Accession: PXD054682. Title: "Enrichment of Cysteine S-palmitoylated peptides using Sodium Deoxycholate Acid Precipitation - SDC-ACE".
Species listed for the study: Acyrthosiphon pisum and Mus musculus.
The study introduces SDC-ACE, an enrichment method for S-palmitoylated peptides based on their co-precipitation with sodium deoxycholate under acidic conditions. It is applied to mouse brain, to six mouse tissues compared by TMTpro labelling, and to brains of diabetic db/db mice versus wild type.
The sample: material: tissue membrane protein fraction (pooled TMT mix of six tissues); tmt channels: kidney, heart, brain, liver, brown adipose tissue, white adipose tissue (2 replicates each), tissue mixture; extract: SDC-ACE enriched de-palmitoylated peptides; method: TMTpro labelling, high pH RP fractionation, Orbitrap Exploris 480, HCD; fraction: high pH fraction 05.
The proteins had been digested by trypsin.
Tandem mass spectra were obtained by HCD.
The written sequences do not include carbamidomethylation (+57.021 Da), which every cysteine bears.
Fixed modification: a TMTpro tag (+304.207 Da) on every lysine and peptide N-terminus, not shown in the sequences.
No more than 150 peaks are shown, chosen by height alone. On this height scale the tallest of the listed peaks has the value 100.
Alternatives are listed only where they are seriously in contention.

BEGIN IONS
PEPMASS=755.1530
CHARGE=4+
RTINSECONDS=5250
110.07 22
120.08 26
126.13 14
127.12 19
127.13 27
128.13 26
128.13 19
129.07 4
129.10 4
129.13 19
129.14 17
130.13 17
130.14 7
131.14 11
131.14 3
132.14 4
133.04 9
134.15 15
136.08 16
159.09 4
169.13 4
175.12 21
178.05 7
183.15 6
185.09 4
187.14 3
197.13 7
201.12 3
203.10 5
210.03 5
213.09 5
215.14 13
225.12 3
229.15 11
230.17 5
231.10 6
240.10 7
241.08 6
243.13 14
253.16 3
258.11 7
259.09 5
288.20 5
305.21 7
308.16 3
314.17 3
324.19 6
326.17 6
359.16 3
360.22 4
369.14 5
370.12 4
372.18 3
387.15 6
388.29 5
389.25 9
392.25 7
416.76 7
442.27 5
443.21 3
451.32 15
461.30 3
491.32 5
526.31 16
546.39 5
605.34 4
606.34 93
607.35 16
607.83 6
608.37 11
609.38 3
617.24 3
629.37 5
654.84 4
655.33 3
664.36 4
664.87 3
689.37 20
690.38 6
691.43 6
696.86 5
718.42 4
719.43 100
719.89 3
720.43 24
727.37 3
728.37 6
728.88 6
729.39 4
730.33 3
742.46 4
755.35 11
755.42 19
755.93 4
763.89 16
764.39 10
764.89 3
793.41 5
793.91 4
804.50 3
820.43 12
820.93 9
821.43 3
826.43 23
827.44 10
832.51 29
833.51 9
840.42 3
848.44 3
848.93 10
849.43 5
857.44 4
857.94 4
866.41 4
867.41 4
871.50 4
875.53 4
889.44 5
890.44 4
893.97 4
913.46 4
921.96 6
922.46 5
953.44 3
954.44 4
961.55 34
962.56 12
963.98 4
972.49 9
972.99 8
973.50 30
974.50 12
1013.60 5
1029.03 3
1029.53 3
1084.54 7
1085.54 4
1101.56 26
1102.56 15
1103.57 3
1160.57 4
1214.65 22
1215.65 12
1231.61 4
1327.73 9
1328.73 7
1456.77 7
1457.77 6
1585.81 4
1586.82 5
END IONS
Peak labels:
| m/z | ion |
|---|---|
| 110.07 | Imm-H |
| 120.08 | Imm-F |
| 126.13 | reporter ion |
| 127.12 | reporter ion |
| 127.13 | reporter ion |
| 128.13 | reporter ion |
| 128.13 | reporter ion |
| 129.13 | reporter ion |
| 129.14 | reporter ion |
| 130.13 | reporter ion |
| 130.14 | reporter ion |
| 131.14 | reporter ion |
| 131.14 | reporter ion |
| 132.14 | reporter ion |
| 134.15 | reporter ion |
| 136.08 | Imm-Y |
| 175.12 | y1 |
| 187.14 | LT-CO internal |
| 197.13 | LT-H2O internal |
| 203.10 | TE-CO internal |
| 213.09 | TE-H2O internal |
| 215.14 | LT internal |
| 225.12 | LE-H2O internal |
| 231.10 | TE internal |
| 240.10 | EQ-H2O internal |
| 241.08 | EE-H2O internal |
| 243.13 | LE internal |
| 258.11 | EQ internal |
| 259.09 | EE internal |
| 288.20 | y2 |
| 305.21 | intact tag |
| 359.16 | TEQ internal |
| 369.14 | EQE-H2O internal |
| 372.18 | EEL internal |
| 387.15 | EQE internal |
| 389.25 | y3 |
| 392.25 | b1 |
| 491.32 | b2 |
| 526.31 | y4 |
| 606.34 | b3 |
| 607.35 | b3 iso1 |
| 607.83 | y9 2+ |
| 664.36 | y10 2+ |
| 664.87 | y10 2+ iso1 |
| 689.37 | y5 |
| 690.38 | y5 iso1 |
| 691.43 | a4 |
| 719.43 | b4 |
| 719.89 | y11-H2O 2+ |
| 720.43 | b4 iso1 |
| 728.88 | y11 2+ |
| 729.39 | y11 2+ iso1 |
| 793.41 | y12 2+ |
| 793.91 | y12 2+ iso1 |
| 826.43 | y6 |
| 827.44 | y6 iso1 |
| 832.51 | b5 |
| 833.51 | b5 iso1 |
| 848.44 | y13-H2O 2+ |
| 848.93 | y13-NH3 2+ |
| 849.43 | y13-NH3 2+ iso1 |
| 857.44 | y13 2+ |
| 857.94 | y13 2+ iso1 |
| 913.46 | y14-NH3 2+ |
| 921.96 | y14 2+ |
| 922.46 | y14 2+ iso1 |
| 961.55 | b6 |
| 962.56 | b6 iso1 |
| 972.49 | y15 2+ |
| 972.99 | y15 2+ iso1 |
| 973.50 | y7 |
| 974.50 | y7 iso1 |
| 1029.03 | y16 2+ |
| 1029.53 | y16 2+ iso1 |
| 1084.54 | y8-NH3 |
| 1085.54 | y8-NH3 iso1 |
| 1101.56 | y8 |
| 1102.56 | y8 iso1 |
| 1103.57 | y8 iso2 |
| 1214.65 | y9 |
| 1215.65 | y9 iso1 |
| 1327.73 | y10 |
| 1328.73 | y10 iso1 |
| 1456.77 | y11 |
| 1457.77 | y11 iso1 |
| 1585.81 | y12 |
| 1586.82 | y12 iso1 |
Assignment: SVDILELTEQEELLQFHYHTLR - 0.99
Mods: only the fixed ones | Monoisotopic mass: 3016.5830 Da | Share of listed intensity explained: 76% | Species: Mus musculus | Observed mass: 3016.583 Da